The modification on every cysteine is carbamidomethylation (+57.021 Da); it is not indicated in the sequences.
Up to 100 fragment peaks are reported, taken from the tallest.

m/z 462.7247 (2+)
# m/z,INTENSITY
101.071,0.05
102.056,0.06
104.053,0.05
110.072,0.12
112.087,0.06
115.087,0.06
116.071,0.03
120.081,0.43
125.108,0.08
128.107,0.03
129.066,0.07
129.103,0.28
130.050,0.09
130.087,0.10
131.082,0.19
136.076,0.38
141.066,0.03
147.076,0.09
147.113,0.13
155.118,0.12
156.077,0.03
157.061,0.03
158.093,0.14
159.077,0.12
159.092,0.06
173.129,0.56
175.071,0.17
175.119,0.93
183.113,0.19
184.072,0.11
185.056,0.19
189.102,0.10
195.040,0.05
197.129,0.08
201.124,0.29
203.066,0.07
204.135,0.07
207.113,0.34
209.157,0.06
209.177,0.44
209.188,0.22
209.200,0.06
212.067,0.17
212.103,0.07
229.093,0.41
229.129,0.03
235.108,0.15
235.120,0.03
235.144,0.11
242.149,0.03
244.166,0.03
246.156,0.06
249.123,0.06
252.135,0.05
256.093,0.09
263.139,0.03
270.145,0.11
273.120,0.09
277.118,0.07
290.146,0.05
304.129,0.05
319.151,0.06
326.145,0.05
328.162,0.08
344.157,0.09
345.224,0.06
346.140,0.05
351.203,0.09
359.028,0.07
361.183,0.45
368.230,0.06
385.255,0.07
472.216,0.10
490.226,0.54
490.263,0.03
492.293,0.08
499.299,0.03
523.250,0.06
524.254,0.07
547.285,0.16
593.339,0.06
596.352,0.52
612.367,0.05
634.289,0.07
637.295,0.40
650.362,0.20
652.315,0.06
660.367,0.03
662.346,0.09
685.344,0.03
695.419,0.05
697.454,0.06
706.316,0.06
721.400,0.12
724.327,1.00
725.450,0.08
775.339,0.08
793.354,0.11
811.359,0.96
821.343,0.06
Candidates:
  LSSFEADR [very high]
Molecular formula: C39H61N11O15
Calculated monoisotopic mass: 923.4349 Da
Explained intensity: 52%
Bond coverage: 7 of 7
Residues the ladder does not order: none
Assigned peaks:
y6+: 724.327
y7+: 811.359
y1+: 175.119
a2+: 173.129
y4+: 490.226
y3+: 361.183
immonium F: 120.081
y5+: 637.295
internal SF-CO: 207.113
b2+: 201.124
b2-H2O+: 183.113
internal SS: 175.071
internal SF: 235.108
y1-NH3+: 158.093
b3-H2O+: 270.145
y7-H2O+: 793.354
y4-H2O+: 472.216
y2-NH3+: 273.120
y3-NH3+: 344.157
internal SS-CO: 147.076
internal FE: 277.118
immonium R-NH3: 112.087
immonium E: 102.056
internal FE-CO: 249.123
y6-H2O+: 706.316
y5++: 319.151
y2+: 290.146
internal SS-H2O: 157.061

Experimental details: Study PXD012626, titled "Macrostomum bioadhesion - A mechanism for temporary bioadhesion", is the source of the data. Species sampled: Macrostomum lignano. Sample conditions: strain: DV1; material: tail tissue; extract: deglycosylated. The protein sample was treated with trypsin for digestion. Note that the data were acquired on Q Exactive with HCD fragmentation.